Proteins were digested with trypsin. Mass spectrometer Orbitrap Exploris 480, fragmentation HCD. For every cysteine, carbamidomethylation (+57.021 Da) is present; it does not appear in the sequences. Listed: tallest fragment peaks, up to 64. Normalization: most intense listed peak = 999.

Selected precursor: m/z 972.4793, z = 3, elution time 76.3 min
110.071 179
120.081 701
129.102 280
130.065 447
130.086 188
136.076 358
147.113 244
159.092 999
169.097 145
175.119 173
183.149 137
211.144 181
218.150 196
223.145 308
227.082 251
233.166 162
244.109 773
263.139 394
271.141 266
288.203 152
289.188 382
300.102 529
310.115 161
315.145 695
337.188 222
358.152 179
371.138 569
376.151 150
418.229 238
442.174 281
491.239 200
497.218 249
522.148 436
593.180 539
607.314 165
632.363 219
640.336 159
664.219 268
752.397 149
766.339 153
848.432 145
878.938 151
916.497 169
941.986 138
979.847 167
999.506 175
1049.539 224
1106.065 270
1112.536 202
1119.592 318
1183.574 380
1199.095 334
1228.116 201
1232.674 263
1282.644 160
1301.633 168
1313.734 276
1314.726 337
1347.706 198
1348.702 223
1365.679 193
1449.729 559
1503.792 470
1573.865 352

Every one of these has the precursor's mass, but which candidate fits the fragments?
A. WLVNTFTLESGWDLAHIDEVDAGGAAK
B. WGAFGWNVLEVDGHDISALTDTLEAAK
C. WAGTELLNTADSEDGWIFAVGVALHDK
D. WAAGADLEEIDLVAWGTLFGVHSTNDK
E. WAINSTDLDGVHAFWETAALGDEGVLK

B

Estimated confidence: 99%
Identified fragments: 110.071 is Imm-H, 120.081 is Imm-F, 129.102 is y1-H2O, 130.086 is y1-NH3, 147.113 is y1, 159.092 is Imm-W, 218.150 is y2, 244.109 is b2, 289.188 is y3, 310.115 is internal-DGH, 315.145 is b3, 358.152 is internal-GWN, 418.229 is y4, 632.363 is y6, 848.432 is y8, 999.506 is y19²⁺, 1106.065 is y21²⁺, 1119.592 is y11, 1199.095 is y22²⁺, 1232.674 is y12, 1347.706 is y13, 1348.702 is y13+i